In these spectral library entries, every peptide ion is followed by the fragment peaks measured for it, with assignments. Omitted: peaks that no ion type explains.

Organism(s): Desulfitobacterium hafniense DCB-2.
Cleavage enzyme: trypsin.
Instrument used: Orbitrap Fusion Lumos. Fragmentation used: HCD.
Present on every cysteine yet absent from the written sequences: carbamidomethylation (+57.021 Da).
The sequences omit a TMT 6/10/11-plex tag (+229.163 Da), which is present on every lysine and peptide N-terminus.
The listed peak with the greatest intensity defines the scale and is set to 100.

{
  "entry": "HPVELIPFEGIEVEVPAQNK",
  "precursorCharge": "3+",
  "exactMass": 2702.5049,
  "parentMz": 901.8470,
  "ions": [[201.124, 5, "internal-VE-CO"], [217.134, 21, "internal-PF-CO"], [229.119, 6, "internal-VE"], [230.171, 32, "whole tag"], [245.130, 19, "internal-PF"], [300.157, 4, "internal-EGI"], [326.173, 5, "internal-PVE"], [334.141, 7, "internal-FEG"], [339.236, 7, "a(1)"], [346.702, 19, "b(4)^2"], [367.231, 43, "b(1)"], [374.173, 16, "internal-PFE"], [376.278, 12, "y(1)"], [393.739, 7, "y(5)^2"], [403.244, 20, "b(5)^2"], [431.195, 32, "internal-PFEG"], [439.257, 7, "internal-PVEL"], [490.321, 20, "y(2)"], [544.279, 6, "internal-PFEGI"], [563.353, 7, "b(3)"], [601.354, 7, "y(3)-NH3"], [618.380, 16, "y(3)"], [673.322, 8, "internal-PFEGIE"], [674.880, 5, "b(10)^2"], [689.418, 13, "y(4)"], [692.396, 36, "b(4)"], [769.445, 6, "y(5)-NH3"], [777.485, 9, "a(5)"], [786.471, 95, "y(5)"], [805.481, 65, "b(5)"], [885.540, 12, "y(6)"], [890.570, 13, "a(6)"], [918.565, 100, "b(6)"], [1014.582, 9, "y(7)"], [1113.651, 5, "y(8)"], [1348.751, 8, "b(10)"]]
}
Certainty: 0.99

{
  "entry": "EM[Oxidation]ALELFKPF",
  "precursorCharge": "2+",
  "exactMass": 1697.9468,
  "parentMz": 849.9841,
  "ions": [[120.081, 11, "immonium F"], [230.171, 100, "whole tag"], [263.140, 9, "y(2)"], [331.219, 30, "a(1)"], [359.214, 29, "b(1)"], [442.251, 11, "b(2)-CH4SO"], [513.289, 20, "b(3)-CH4SO"], [620.399, 11, "y(3)"], [626.373, 20, "b(4)-CH4SO"], [690.371, 7, "b(4)"], [755.416, 54, "b(5)-CH4SO"], [767.467, 11, "y(4)"], [817.984, 65, "precursor-CH4SO^2"], [819.414, 13, "b(5)"], [868.500, 35, "b(6)-CH4SO"], [880.550, 9, "y(5)"], [1009.597, 6, "y(6)"], [1015.568, 27, "b(7)-CH4SO"]]
}
Certainty: 0.99

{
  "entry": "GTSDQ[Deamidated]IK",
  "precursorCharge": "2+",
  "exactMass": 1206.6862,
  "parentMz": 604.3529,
  "ions": [[230.171, 89, "whole tag"], [259.198, 7, "a(1)"], [287.193, 15, "b(1)"], [360.246, 12, "a(2)"], [376.278, 60, "y(1)"], [388.241, 13, "b(2)"], [447.279, 5, "a(3)"], [475.274, 10, "b(3)"], [489.363, 32, "y(2)"], [572.291, 4, "b(4)-H2O"], [590.301, 100, "b(4)"], [595.348, 20, "precursor-H2O^2"], [600.395, 9, "y(3)-H2O"], [618.406, 49, "y(3)"], [691.350, 24, "a(5)"], [701.334, 4, "b(5)-H2O"], [719.345, 82, "b(5)"], [733.433, 11, "y(4)"], [804.434, 15, "a(6)"], [820.466, 17, "y(5)"], [832.429, 35, "b(6)"], [921.514, 12, "y(6)"]]
}
Certainty: 0.99

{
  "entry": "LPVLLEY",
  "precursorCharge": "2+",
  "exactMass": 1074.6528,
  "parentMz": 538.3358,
  "ions": [[102.055, 10, "immonium E"], [136.076, 30, "immonium Y"], [169.134, 4, "internal-PV-CO"], [182.082, 32, "y(1)"], [197.129, 10, "internal-PV"], [215.140, 8, "internal-LE-CO"], [230.171, 31, "whole tag"], [243.135, 6, "internal-LE"], [293.114, 28, "y(2)-H2O"], [310.214, 6, "internal-PVL"], [315.261, 28, "a(1)"], [343.256, 72, "b(1)"], [440.309, 17, "b(2)"], [511.383, 20, "a(3)"], [624.468, 17, "a(4)"], [652.462, 100, "b(4)"], [737.550, 3, "a(5)"], [765.547, 17, "b(5)"], [894.589, 3, "b(6)"]]
}
Certainty: 0.95

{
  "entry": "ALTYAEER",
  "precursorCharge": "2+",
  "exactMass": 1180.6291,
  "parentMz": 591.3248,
  "ions": [[102.055, 11, "immonium E"], [136.076, 31, "immonium Y"], [158.093, 27, "y(1)-NH3"], [175.120, 100, "y(1)"], [230.171, 74, "whole tag"], [273.214, 28, "a(1)"], [287.136, 18, "y(2)-NH3"], [301.209, 52, "b(1)"], [304.163, 98, "y(2)"], [386.298, 12, "a(2)"], [414.294, 43, "b(2)"], [497.331, 17, "b(3)-H2O"], [515.342, 72, "b(3)"], [650.411, 17, "a(4)"], [660.395, 17, "b(4)-H2O"], [667.307, 14, "y(5)"], [678.405, 70, "b(4)"], [749.443, 63, "b(5)"], [768.355, 24, "y(6)"], [850.491, 15, "a(6)"], [878.486, 50, "b(6)"], [881.439, 29, "y(7)"]]
}
Certainty: 0.99